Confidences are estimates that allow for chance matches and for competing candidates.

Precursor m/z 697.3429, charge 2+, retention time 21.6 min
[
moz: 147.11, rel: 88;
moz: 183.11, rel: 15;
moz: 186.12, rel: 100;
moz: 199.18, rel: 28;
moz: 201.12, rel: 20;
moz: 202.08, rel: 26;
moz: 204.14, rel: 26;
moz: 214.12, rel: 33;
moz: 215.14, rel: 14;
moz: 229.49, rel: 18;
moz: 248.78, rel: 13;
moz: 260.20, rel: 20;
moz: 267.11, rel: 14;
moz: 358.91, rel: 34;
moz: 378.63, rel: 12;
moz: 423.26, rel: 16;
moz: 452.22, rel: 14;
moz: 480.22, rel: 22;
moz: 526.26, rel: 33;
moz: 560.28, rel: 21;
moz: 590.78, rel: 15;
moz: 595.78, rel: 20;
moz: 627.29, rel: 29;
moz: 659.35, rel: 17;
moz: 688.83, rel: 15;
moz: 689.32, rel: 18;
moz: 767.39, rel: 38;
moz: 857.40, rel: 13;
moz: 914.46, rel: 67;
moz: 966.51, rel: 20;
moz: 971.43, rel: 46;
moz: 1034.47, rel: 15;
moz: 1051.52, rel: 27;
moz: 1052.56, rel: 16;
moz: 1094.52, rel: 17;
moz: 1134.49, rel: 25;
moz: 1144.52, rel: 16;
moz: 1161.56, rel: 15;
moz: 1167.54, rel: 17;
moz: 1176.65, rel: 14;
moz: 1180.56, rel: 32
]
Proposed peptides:
  NVEHFSQEYIK	secure, 99%
Calculated monoisotopic mass: 1392.6674 Da | Precursor mass error: +2.8 ppm | Matched intensity: 59% | Bonds covered: 7 of 10 | Observed mass: 1392.671 Da | Residues the ladder does not order: N1-V2, S6-E8
Ions assigned: 147.11 y1 | 186.12 a2 | 214.12 b2 | 260.20 y2 | 267.11 int. EH | 423.26 y3 | 480.22 b4 | 526.26 y8^2+ | 590.78 y9^2+ | 627.29 b5 | 688.83 precursor-NH3^2+ | 767.39 y6 | 914.46 y7 | 971.43 b8 | 1051.52 y8 | 1134.49 b9 | 1180.56 y9

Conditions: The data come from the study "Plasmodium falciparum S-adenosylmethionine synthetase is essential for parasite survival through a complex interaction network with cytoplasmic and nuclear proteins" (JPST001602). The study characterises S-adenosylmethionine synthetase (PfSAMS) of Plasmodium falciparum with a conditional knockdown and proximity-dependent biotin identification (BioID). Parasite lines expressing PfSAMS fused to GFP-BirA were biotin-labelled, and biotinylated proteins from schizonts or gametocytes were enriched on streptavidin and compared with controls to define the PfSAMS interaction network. The sample: organism: Plasmodium falciparum; strain: NF54; extract: streptavidin pull-down of biotinylated proteins; method: nanoLC-MS/MS Orbitrap Exploris 480 DDA positive mode. For digestion, trypsin was used. Peptides were fragmented with HCD.